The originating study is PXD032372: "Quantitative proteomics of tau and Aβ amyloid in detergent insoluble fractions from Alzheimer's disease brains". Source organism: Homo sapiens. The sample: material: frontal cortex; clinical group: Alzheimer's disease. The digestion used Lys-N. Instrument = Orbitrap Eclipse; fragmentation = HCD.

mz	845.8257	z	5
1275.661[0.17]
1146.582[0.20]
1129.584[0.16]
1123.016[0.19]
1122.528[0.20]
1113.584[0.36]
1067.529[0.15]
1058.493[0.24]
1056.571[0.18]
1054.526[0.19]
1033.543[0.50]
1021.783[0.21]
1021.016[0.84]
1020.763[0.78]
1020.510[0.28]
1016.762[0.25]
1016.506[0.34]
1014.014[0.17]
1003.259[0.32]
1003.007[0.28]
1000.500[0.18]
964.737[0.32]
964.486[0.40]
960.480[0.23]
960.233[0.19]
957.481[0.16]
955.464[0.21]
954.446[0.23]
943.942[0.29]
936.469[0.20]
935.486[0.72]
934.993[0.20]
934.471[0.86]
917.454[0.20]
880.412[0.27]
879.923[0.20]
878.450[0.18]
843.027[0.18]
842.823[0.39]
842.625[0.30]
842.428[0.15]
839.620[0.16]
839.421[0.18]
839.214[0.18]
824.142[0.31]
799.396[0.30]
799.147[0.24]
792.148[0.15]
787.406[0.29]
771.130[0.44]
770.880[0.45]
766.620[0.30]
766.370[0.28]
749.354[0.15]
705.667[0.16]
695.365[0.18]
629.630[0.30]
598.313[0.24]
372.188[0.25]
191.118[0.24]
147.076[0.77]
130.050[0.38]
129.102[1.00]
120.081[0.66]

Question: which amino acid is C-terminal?
Q, that is, glutamine.

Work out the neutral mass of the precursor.
A neutral mass of 4224.092 Da follows from (m/z − 1.00728) × 5.

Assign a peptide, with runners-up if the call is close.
{"KAC(cam)VVHGSDLKDMTSEQLDEILKNHTEIVFARTSPQQ": 0.99}

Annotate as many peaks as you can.
F immonium 120.081, y1-NH3+ 130.050, y1+ 147.076, y3+ 372.188, b11++ 598.313, b17+++ 629.630, b6+ 695.365, b19+++ 705.667, y7+ 787.406, b8+ 839.421, precursor-NH3^5 842.428, precursor-NH3^5 M+1 842.625, precursor-NH3^5 M+2 842.823, precursor-NH3^5 M+3 843.027, y15++ 878.450, y8-NH3+ 917.454, y8+ 934.471, y16++ 934.993, b17++ 943.942, b9+ 954.446, y9-NH3+ 1016.506, y9+ 1033.543, b10+ 1067.529, y19++ 1113.584, b20++ 1122.528, y11+ 1275.661

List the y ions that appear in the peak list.
y1, y3, y7, y8, y9, y11, y15, y16 and y19.

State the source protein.
Sodium/potassium-transporting ATPase subunit alpha-2 (ATP1A2, P50993), residues 658 to 694.